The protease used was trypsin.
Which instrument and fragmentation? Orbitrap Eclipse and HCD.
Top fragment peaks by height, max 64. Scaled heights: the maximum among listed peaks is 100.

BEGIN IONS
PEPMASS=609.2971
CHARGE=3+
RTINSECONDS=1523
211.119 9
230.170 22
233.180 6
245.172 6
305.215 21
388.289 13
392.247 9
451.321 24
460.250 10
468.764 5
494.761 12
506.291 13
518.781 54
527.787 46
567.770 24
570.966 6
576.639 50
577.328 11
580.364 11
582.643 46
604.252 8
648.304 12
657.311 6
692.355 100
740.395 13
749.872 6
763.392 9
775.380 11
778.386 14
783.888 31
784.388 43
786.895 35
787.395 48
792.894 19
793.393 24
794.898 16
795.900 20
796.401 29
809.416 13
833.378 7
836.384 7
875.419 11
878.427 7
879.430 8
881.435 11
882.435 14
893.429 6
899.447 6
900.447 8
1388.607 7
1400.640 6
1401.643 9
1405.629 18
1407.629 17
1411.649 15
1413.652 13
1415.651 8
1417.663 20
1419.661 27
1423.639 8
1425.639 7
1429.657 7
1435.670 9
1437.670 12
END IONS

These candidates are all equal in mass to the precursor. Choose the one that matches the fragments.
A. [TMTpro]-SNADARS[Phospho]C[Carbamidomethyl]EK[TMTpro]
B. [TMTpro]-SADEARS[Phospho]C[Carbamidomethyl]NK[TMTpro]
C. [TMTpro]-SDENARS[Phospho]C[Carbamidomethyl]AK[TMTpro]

A: [TMTpro]-SNADARS[Phospho]C[Carbamidomethyl]EK[TMTpro]. b and y ions that find a matching peak: 10 for A, 3 for B and 2 for C.

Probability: 0.99
Ion assignments:
451.32 → y1+
580.36 → y2+
740.40 → y3+
567.77 → y6++
392.25 → b1+
506.29 → b2+
577.33 → b3+
692.36 → b4+
763.39 → b5+
460.25 → b6++
809.42 → y4-H3PO4+
518.78 → y6-H3PO4++
494.76 → b7-H3PO4++
576.64 → prec-H3PO4+++
305.22 → whole tag